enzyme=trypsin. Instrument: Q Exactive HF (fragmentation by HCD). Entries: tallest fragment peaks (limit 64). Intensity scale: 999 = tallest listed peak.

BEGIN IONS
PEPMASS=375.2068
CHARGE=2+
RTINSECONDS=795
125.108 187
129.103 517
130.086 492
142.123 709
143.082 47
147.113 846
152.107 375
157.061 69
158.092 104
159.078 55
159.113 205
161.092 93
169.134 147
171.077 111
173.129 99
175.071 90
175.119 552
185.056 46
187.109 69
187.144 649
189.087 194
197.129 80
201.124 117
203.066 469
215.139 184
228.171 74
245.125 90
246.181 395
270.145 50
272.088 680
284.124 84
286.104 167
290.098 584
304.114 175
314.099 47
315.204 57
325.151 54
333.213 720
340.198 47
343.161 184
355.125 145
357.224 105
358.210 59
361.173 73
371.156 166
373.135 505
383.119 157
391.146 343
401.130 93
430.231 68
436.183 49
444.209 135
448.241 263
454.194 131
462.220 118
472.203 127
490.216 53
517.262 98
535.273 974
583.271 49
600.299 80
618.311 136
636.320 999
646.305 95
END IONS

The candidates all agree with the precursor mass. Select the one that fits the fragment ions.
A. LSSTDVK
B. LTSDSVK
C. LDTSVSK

Option B: LTSDSVK.

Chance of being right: 99%
Assignments:
636.32: y6
535.27: y5
147.11: y1
333.21: y3
272.09: internal-SDS-H2O
187.14: a2
290.10: internal-SDS
129.10: y1-H2O
130.09: y1-NH3
246.18: y2
391.15: internal-TSDS
448.24: y4
215.14: b2
304.11: internal-TSD
286.10: internal-TSD-H2O
618.31: y6-H2O
517.26: y5-H2O
197.13: b2-H2O
228.17: y2-H2O
430.23: y4-H2O
315.20: y3-H2O